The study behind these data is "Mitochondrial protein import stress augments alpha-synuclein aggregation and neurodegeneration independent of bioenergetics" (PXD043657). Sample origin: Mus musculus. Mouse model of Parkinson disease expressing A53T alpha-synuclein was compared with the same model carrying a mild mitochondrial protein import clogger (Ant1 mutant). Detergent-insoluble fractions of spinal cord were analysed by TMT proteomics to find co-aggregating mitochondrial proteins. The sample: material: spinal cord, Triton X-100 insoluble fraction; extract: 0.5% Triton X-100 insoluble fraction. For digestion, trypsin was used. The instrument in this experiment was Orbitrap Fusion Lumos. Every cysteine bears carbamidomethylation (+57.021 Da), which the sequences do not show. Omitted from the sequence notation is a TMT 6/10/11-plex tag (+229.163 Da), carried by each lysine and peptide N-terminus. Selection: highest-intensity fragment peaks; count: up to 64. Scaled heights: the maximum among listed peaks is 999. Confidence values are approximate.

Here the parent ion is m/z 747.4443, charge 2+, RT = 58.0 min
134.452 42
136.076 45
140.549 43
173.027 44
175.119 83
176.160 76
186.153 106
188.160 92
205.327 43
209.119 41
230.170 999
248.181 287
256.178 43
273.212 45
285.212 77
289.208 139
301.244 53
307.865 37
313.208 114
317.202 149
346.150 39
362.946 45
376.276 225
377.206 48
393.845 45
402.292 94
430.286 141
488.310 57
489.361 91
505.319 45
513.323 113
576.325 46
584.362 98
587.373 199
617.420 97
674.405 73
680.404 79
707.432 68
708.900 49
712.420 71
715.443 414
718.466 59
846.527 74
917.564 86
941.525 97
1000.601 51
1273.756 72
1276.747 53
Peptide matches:
1. SLM(+15.99)AQTQLK, probability 99%
Share of listed intensity explained: 58% | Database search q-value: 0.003 | Protein's organism: Mus musculus | Termini: one end was not made by the enzyme | Stretches of unproven order: none
Ions assigned: whole tag 230.170 | a1 289.208 | b1 317.202 | y1 376.276 | a2 402.292 | b2 430.286 | y2 489.361 | b3-64 513.323 | b4-64 584.362 | y3 617.420 | b5-64 712.420 | p-64^2 715.443 | y4 718.466 | y5 846.527 | y6 917.564 | b7-64 941.525 | y7-64 1000.601